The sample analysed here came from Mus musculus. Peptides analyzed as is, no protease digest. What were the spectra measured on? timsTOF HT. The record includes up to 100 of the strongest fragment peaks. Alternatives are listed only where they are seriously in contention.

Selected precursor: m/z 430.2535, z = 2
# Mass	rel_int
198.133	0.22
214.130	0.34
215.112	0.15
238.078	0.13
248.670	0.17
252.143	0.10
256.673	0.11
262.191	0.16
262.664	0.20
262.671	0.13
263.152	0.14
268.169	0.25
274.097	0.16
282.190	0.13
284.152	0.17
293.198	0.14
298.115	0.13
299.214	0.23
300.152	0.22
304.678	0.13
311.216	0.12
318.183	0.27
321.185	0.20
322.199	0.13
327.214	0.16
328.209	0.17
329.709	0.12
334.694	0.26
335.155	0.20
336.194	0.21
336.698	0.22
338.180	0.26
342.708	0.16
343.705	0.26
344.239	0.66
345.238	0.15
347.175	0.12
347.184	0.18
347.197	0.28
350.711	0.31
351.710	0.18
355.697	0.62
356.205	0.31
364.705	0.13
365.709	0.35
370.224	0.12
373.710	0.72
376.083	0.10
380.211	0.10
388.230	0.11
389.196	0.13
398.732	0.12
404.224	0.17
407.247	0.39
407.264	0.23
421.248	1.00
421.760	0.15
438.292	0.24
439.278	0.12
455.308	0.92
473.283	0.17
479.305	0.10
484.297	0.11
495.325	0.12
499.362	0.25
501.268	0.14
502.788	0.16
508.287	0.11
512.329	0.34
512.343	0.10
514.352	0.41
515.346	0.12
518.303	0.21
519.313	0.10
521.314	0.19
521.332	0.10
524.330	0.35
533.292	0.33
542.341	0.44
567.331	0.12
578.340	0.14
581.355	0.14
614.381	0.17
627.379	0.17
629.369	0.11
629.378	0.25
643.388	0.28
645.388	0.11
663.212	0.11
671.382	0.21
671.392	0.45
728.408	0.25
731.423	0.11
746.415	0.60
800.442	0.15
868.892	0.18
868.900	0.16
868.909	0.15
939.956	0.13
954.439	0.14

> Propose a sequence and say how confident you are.
1) RGLKSEGL | 99%

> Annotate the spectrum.
b2+ (214.13); b5-H2O++ (262.67); y3-H2O+ (300.15); b3+ (327.21); b6++ (336.19); b7-H2O++ (355.70); b7++ (364.71); precursor-H2O++ (421.25); b4+ (455.31); b5-H2O+ (524.33); y5+ (533.29); b5+ (542.34); a6+ (643.39); b6+ (671.38); b7+ (728.41)

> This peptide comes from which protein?
Beta-chimaerin (Chn2, Q80XD1), residues 168 to 175.